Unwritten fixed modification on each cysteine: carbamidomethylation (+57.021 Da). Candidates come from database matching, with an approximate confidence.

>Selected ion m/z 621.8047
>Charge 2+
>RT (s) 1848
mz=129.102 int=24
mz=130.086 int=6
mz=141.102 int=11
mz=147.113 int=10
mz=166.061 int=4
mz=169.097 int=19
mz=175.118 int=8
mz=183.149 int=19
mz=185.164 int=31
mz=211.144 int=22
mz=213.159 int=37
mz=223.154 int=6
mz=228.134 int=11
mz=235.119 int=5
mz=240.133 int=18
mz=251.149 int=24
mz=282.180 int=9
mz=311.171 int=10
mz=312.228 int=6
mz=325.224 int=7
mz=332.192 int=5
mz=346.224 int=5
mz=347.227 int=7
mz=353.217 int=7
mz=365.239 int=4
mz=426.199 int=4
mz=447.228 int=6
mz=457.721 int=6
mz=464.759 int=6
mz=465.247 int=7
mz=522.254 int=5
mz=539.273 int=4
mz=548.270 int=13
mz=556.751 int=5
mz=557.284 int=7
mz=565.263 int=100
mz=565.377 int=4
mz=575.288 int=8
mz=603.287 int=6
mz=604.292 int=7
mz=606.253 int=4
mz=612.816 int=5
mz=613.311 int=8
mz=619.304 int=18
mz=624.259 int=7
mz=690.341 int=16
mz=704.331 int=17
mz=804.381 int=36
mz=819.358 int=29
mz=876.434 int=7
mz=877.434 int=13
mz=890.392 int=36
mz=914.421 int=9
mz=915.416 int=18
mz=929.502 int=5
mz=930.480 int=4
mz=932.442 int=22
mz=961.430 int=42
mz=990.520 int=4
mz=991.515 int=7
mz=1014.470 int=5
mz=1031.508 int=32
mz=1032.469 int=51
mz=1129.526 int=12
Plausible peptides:
  LPAAADEQTGNR (secure, 99%)
Elemental formula: C50H83N17O20 | Calculated monoisotopic mass: 1241.6000 Da | Backbone bonds with an ion: 9 of 11
Peaks accounted for: 141.10 (internal-PA-CO) | 169.10 (internal-PA) | 175.12 (y1) | 183.15 (a2) | 211.14 (b2) | 240.13 (internal-PAA) | 282.18 (b3) | 311.17 (internal-PAAA) | 325.22 (a4) | 353.22 (b4) | 426.20 (internal-PAAAD) | 447.23 (y4) | 556.75 (y11-NH3++) | 565.26 (y11++) | 575.29 (y5) | 704.33 (y6) | 819.36 (y7) | 890.39 (y8) | 961.43 (y9) | 1032.47 (y10) | 1129.53 (y11)
Further peaks fit a co-eluting peptide: VLVQNAAGSQEK, 2+, precursor 622.33. Ions: 147.11 (y1) | 213.16 (b2) | 312.23 (b3) | 619.30 (y6) | 690.34 (y7) | 804.38 (y8) | 932.44 (y9) | 1031.51 (y10)

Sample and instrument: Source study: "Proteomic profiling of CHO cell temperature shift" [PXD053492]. The analysed material came from Cricetulus griseus. Recorded for this sample: strain: CHO-K1 (monoclonal antibody producing); material: cells; medium: SFM-II; treatment: 37 °C (no shift). The proteins underwent trypsin digestion. Note that the data were acquired on Orbitrap Eclipse with HCD fragmentation.